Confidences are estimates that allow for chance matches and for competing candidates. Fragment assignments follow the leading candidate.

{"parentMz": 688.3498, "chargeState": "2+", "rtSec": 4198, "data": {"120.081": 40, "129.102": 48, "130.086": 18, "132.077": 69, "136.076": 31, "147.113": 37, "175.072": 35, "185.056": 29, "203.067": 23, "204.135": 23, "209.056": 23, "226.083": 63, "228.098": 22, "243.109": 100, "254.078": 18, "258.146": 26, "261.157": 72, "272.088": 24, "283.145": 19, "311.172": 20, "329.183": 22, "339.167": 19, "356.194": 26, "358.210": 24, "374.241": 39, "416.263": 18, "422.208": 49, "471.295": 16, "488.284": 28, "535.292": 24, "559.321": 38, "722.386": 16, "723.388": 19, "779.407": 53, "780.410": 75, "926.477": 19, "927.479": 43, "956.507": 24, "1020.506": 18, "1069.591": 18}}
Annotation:
129.102  y1-H2O
130.086  y1-NH3
147.113  y1
226.083  b2-NH3
243.109  b2
258.146  y2-NH3
339.167  b3-NH3
356.194  b3
358.210  y3-CH4SO
422.208  y3
471.295  y4-CH4SO
535.292  y4
956.507  y8-CH4SO
1020.506  y8
1069.591  y9-CH4SO
Candidate sequences: {"NQIEENLLM[Oxidation]QK": "very strong, 99%"}
Chemical formula: C57H98N16O21S
Theoretical neutral mass: 1374.6813 Da
Precursor error: +2.7 ppm
Intensity explained: 38%
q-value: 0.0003
Species: Fusobacterium nucleatum
Observed mass: 1374.685 Da

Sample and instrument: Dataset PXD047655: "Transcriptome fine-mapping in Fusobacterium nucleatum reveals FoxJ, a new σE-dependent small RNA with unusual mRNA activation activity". The sample derives from Fusobacterium nucleatum subsp. nucleatum ATCC 23726. Experimental condition: strain: ATCC 23726; material: cells; genome: NZ_CP028109.1. Proteolysis was carried out with trypsin. Which instrument and fragmentation? Orbitrap Fusion and HCD.